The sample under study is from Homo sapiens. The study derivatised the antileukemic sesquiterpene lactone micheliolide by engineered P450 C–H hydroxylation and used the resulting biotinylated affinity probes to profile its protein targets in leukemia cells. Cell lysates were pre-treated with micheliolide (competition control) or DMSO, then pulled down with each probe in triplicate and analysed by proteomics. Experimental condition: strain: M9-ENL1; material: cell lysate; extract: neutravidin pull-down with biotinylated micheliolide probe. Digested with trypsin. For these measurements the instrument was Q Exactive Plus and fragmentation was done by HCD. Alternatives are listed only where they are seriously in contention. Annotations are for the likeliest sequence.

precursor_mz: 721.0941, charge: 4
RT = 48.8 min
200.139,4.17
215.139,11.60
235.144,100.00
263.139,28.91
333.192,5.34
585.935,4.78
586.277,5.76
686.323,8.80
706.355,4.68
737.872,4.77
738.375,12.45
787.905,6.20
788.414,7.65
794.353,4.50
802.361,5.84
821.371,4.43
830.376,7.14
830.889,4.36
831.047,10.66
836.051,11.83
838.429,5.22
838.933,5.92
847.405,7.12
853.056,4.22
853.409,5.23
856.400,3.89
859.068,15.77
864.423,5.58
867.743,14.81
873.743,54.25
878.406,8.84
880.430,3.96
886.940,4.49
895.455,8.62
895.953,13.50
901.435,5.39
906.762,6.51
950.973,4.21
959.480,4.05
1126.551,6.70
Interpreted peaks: nothing assigned
Putative peptide: unknown
Neutral mass: 2880.347 Da